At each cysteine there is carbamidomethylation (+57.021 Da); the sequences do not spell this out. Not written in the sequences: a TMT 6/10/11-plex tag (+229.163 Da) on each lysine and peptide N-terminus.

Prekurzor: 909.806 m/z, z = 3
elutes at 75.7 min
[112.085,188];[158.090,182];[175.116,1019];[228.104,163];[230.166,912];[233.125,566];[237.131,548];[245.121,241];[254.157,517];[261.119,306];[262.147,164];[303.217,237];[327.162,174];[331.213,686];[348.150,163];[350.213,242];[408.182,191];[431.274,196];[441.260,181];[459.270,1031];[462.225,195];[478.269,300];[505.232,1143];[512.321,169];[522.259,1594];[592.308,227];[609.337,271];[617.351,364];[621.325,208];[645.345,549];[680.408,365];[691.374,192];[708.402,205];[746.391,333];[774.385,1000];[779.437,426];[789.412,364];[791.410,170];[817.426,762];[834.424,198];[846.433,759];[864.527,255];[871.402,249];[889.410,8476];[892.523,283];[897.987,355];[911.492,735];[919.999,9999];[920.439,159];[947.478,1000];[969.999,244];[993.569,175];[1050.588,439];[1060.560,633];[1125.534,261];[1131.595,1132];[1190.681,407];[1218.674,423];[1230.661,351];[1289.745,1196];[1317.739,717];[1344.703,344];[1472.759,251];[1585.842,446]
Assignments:
175.116 y1 +R
262.147 y2 +S
522.259 y4 +PY
621.325 y5 +V
789.412 y7 +PA
846.433 y8 +G
947.478 y9 +T
1060.560 y10 +I
1131.595 y11 +A
1230.661 y12 +V
1344.703 y13 +N
1472.759 y14 +Q
1585.842 y15 +L
919.999 y17++ +PR
331.213 b1 +T
459.270 b2 +Q
645.345 b3 +W
774.385 b4 +E
889.410 b5 +D
834.424 b12++
969.999 b15++ +ITG
158.090 y1-NH3
245.121 y2-NH3
408.182 y3-NH3
505.232 y4-NH3
911.492 y17-NH3++
441.260 b2-H2O
871.402 b5-H2O
1125.534 b7-NH3
303.217 a1
431.274 a2
617.351 a3
746.391 a4
233.125 internal PY-CO
254.157 internal PR
261.119 internal PY
327.162 internal TGPA
348.150 internal PYS
609.337 internal PRLQN
708.402 internal PRLQNV
112.085 immonium R-NH3
230.166 intact tag
Plausible peptides:
  TQWEDPRLQNVAITGPAVPYSR: almost certain
Mods: only the fixed ones; Elemental formula: C119[13C]4H192N33[15N]O36; Monoisotopic mass: 2726.4343 Da; Share of listed intensity explained: 82%; Bond coverage: 18 of 21; Measured neutral mass: 2726.396 Da

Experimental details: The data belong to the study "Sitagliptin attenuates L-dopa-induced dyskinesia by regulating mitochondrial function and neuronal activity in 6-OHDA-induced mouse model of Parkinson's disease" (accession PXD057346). Sample: Mus musculus. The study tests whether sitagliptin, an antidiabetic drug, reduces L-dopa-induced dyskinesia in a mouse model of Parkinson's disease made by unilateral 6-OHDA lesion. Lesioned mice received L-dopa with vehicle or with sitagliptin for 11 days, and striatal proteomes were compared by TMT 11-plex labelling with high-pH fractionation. Conditions of this sample: run type: fraction series; material: striatum; mixed conditions: vehicle + L-dopa and sitagliptin + L-dopa; fraction: fraction 03. Digested with trypsin. Tandem mass spectra were obtained on Orbitrap Exploris 240 by means of HCD fragmentation.